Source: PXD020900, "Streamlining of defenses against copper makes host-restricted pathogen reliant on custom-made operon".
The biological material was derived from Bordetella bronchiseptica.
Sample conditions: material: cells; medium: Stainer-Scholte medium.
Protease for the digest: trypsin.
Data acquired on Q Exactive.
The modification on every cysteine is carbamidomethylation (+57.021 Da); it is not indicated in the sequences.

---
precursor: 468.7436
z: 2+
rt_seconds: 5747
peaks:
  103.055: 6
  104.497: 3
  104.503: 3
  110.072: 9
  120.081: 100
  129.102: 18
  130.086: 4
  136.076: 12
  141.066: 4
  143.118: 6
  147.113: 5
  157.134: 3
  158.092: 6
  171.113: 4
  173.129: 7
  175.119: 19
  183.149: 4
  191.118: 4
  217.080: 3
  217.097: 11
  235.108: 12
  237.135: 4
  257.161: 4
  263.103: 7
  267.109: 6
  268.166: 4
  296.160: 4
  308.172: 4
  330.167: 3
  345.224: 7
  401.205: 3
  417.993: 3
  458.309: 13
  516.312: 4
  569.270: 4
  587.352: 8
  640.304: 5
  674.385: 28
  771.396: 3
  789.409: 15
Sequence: FDSELAVR [0.99]
Elemental formula: C41H65N11O14; Mass error: +1.5 ppm; Intensity explained: 64%; Protein: Amidase (L490_1285, A0ABR4R9A5); Protein positions: 244-251; Protein's organism: Bordetella bronchiseptica
Fragment annotation: 175.119 y1, 345.224 y3, 458.309 y4, 587.352 y5, 674.385 y6, 789.409 y7, 263.103 b2, 158.092 y1-NH3, 257.161 y2-NH3, 771.396 y7-H2O, 235.108 a2, 143.118 internal-AV-CO, 171.113 internal-AV, 330.167 internal-SEL, 401.205 internal-SELA, 120.081 imm F